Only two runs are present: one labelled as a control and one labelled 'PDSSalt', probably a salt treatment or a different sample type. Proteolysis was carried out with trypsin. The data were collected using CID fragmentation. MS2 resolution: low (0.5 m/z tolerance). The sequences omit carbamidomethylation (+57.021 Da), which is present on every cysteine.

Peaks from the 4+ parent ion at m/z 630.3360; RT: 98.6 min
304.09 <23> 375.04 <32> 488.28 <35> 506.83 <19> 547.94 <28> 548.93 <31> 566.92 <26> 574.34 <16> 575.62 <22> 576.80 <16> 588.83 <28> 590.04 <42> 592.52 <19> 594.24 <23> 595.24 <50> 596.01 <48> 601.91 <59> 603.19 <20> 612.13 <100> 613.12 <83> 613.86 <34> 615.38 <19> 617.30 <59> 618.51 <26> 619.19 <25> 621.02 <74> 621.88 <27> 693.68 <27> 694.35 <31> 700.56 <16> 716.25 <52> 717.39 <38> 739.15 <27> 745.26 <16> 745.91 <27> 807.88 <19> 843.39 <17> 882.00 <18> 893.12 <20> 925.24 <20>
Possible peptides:
#1 AVVSTVLSSSVEQVESTVVEIAER	90%
Modifications: none; Chemical formula: C107H184N28O41; Error: -1.0 ppm; Share of listed intensity explained: 25%; Bonds covered: 8 of 23; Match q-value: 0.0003; Measured neutral mass: 2517.315 Da; Order not fixed by the main ion series: A1-L7, S8-V11, E12-V14, E15-V18, E23-R24
Marked peaks: y2 at 304.09, y3 at 375.04, y4 at 488.28, y10²⁺ at 566.92, y5 at 617.30, b14²⁺ at 694.35, y6 at 716.25, y13²⁺ at 745.26, b17-H2O²⁺ at 843.39, b18-H2O²⁺ at 893.12, y17²⁺ at 925.24